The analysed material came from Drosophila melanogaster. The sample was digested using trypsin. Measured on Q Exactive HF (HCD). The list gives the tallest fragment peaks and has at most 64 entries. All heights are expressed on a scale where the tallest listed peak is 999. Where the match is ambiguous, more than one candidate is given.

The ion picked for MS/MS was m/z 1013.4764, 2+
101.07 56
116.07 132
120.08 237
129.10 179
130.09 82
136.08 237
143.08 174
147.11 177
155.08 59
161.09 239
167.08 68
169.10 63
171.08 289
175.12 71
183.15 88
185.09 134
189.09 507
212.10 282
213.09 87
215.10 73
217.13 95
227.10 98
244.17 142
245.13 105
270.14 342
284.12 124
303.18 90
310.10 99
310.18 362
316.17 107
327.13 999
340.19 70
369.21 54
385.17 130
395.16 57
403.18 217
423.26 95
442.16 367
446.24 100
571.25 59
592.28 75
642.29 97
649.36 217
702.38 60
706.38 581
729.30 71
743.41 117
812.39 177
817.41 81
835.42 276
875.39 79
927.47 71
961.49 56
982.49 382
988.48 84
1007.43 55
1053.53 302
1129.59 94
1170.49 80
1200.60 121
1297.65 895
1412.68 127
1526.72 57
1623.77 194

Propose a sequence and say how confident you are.
STVDPNDPFAFEGPEIYK
Match confidence: very high

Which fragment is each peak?
y(1) 147.11, y(2) 310.18, y(3) 423.26, y(5) 649.36, y(6) 706.38, y(7) 835.42, y(8) 982.49, y(9) 1053.53, y(10) 1200.60, y(11) 1297.65, y(12) 1412.68, y(13) 1526.72, y(14) 1623.77, y(14)++ 812.39, b(2) 189.09, b(4) 403.18, b(7) 729.30, y(1)-H2O 129.10, y(1)-NH3 130.09, y(7)-H2O 817.41, b(2)-H2O 171.08, b(3)-H2O 270.14, b(4)-H2O 385.17, a(2) 161.09, internal GP 155.08, internal DP-CO 185.09, internal PN 212.10, internal DP 213.09, internal VD 215.10, internal PF-CO 217.13, internal PE 227.10, internal PF 245.13, internal EGP 284.12, internal PFA 316.17, internal DPN 327.13, internal PEI 340.19, internal DPND 442.16, internal PNDPF 571.25, internal PFAFE 592.28, internal PNDPFA 642.29, imm F 120.08, imm Y 136.08

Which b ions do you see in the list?
b2, b4 and b7.

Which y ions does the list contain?
y1, y2, y3, y5, y6, y7, y8, y9, y10, y11, y12, y13 and y14.

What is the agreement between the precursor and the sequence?
The computed m/z is 1013.4756; the error is therefore +0.7 ppm.

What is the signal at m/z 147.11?
m/z 147.11 is labelled y(1), which refers to the last residue (K), charge 1+.